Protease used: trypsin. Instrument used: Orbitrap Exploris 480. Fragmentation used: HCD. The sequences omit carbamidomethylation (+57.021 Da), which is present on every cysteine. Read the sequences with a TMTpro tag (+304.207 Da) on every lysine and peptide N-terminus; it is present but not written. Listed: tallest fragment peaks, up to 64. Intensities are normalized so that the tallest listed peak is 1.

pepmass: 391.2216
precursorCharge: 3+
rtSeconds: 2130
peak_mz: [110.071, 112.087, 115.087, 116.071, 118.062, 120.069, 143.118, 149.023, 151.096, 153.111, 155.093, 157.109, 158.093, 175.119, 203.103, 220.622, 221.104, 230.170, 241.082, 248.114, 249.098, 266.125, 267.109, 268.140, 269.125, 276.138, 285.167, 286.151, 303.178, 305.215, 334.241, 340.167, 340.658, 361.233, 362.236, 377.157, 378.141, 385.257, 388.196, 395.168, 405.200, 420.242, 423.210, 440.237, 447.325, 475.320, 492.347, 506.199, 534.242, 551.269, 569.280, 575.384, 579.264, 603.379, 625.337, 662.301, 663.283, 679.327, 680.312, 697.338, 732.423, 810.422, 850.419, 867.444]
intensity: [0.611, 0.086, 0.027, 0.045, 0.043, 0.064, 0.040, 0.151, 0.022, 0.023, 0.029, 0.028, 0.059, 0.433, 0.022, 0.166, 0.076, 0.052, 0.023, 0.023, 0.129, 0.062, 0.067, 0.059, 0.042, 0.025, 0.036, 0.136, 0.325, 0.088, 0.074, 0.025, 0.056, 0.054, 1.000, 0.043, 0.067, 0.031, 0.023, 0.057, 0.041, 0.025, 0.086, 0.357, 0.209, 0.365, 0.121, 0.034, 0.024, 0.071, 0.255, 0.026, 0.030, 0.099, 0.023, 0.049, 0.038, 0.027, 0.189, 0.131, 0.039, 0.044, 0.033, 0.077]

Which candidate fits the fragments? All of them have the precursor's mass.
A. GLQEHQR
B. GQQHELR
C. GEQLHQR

Answer: A (GLQEHQR).

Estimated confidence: 99%
Ions assigned: 175.119 [y1], 303.178 [y2], 440.237 [y3], 220.622 [y3++], 569.280 [y4], 697.338 [y5], 810.422 [y6], 362.236 [b1], 475.320 [b2], 603.379 [b3], 732.423 [b4], 157.109 [y1-H2O], 158.093 [y1-NH3], 285.167 [y2-H2O], 286.151 [y2-NH3], 423.210 [y3-NH3], 551.269 [y4-H2O], 276.138 [y4-H2O++], 679.327 [y5-H2O], 680.312 [y5-NH3], 340.167 [y5-H2O++], 340.658 [y5-NH3++], 334.241 [a1], 447.325 [a2], 575.384 [a3], 249.098 [EH-H2O internal], 266.125 [HQ internal], 267.109 [EH internal], 377.157 [QEH-H2O internal], 395.168 [QEH internal], 110.071 [immonium H], 112.087 [immonium R-NH3], 305.215 [intact tag]